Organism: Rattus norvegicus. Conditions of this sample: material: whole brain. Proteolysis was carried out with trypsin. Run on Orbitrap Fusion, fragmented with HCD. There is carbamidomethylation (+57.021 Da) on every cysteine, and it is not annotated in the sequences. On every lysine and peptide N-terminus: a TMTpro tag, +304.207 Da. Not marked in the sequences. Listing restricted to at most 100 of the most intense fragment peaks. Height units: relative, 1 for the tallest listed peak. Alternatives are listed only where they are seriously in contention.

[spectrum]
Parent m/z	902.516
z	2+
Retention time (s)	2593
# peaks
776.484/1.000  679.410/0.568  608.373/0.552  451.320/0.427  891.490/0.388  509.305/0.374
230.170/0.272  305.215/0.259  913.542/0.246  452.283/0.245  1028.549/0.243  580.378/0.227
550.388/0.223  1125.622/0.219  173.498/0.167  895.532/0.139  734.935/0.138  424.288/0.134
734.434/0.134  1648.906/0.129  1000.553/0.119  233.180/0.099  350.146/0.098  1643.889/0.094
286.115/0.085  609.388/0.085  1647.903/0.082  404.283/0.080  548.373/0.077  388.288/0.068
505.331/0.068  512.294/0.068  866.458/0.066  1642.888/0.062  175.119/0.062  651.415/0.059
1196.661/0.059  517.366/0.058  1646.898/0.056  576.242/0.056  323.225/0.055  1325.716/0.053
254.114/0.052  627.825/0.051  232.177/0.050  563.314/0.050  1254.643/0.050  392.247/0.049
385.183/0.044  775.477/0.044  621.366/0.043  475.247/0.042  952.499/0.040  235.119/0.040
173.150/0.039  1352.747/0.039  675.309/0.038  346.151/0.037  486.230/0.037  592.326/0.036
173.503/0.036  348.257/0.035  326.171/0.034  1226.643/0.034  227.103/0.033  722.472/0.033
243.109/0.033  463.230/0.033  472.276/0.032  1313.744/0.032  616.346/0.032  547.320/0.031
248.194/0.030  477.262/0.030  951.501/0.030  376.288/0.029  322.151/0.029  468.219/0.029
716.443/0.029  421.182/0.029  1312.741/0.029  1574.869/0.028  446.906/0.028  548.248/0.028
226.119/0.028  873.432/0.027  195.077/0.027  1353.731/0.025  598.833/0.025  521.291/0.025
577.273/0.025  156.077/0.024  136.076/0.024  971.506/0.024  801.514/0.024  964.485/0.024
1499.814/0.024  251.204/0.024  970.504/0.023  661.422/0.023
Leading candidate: FGVAPDHPEVK (99%)
Mods: only the fixed ones
Chemical formula: C71[13C]14H132N16[15N]4O22
Explained intensity: 61%
Bonds covered: 8 of 10
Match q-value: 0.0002
From protein: NADPH:adrenodoxin oxidoreductase, mitochondrial (Fdxr, P56522)
Marked peaks:
227.103,internal PE
235.119,internal HP
305.215,cleaved tag
326.171,internal PEV
350.146,internal PDH
421.182,internal APDH
424.288,a1
451.320,y1
452.283,b1
463.230,internal HPEV
509.305,b2
550.388,y2
576.242,internal PDHPE
580.378,a3
598.833,y8²⁺
608.373,b3
627.825,b9²⁺
651.415,a4
661.422,y3-H2O
675.309,internal PDHPEV
679.410,b4
776.484,y4
891.490,b6
895.532,y5-H2O
913.542,y5
1000.553,a7
1028.549,b7
1196.661,y8
1226.643,a9
1254.643,b9
1352.747,y10